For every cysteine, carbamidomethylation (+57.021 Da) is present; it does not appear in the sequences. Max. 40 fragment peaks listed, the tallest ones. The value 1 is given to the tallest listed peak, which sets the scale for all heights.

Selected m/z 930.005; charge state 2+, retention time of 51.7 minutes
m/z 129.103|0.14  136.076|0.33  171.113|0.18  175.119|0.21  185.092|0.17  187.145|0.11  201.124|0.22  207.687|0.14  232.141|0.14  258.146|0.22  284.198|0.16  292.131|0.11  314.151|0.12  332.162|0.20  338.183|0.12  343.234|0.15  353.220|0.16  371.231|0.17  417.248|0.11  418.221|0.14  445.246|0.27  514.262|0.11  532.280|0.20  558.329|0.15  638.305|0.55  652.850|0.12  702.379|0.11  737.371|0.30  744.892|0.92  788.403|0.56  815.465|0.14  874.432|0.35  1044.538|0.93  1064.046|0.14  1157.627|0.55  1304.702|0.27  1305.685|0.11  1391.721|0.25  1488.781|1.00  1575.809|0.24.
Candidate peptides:
#1 LGISPSFLIGHVGYWGR, probability 98%
Mods: none
Observed mass: 1857.995 Da
Annotated peaks:
175.12 y1 +R
232.14 y2 +G
418.22 y3 +W
638.31 y5 +GY
737.37 y6 +V
874.43 y7 +H
1044.54 y9 +IG
1157.63 y10 +L
1304.70 y11 +F
652.85 y11++
1391.72 y12 +S
1488.78 y13 +P
744.89 y13++
1575.81 y14 +S
788.40 y14++
171.11 b2 +LG
284.20 b3 +I
371.23 b4 +S
702.38 b7 +PSF
815.47 b8 +L
514.26 y9-NH3++
353.22 b4-H2O
343.23 a4
185.09 internal SP
201.12 internal IS
258.15 internal GIS
314.15 internal PSF-H2O
332.16 internal PSF
445.25 internal PSFL
558.33 internal PSFLI
136.08 imm(Y)

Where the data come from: The sample originates from Burkholderia sp. H5.7(2011). Sample details: strain: SRS-46; genome: SAMN08567954; material: cells; treatment: untreated (no uranium); dose: 0 µM uranium; time: 1 day; medium: 4 M medium with 0.04% yeast extract. Cleavage enzyme: trypsin. Mass spectrometer used: Q Exactive.